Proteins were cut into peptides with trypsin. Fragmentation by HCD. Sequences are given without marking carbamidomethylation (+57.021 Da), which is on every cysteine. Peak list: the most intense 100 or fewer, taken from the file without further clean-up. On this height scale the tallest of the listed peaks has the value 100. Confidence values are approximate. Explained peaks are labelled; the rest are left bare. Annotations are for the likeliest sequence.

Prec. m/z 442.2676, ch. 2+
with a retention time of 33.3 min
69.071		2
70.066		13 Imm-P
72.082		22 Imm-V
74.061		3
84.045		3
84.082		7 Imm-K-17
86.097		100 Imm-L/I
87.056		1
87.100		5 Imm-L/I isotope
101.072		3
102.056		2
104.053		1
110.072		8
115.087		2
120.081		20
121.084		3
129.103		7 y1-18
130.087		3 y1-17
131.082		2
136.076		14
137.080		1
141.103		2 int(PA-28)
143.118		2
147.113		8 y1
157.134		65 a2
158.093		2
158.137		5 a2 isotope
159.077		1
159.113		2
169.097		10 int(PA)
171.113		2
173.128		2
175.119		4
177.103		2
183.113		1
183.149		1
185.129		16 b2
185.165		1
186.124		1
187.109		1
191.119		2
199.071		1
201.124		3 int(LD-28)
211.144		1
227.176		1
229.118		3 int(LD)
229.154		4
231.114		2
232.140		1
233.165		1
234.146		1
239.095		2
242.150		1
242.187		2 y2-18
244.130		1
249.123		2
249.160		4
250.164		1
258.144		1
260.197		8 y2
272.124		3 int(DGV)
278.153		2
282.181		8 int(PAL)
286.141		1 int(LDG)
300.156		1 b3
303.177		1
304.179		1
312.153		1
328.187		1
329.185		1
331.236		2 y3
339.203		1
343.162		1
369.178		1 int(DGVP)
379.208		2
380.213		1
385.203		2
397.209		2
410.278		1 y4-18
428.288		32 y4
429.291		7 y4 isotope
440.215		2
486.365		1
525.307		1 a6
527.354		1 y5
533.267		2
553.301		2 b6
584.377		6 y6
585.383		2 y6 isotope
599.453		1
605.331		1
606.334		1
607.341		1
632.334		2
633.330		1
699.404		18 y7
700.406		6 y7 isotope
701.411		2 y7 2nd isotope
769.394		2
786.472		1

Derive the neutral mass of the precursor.
Evaluating 2 × (m/z − 1.00728) gives 882.521 Da.

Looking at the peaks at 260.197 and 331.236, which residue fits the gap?
Observed 71.039, residue mass 71.037, matched to alanine (A).

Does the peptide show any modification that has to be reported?
Nope.

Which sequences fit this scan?
ALDGVPALK 99%

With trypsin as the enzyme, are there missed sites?
No site was missed.

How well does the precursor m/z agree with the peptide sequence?
The calculated m/z comes out at 442.2660, for an error of +3.6 ppm.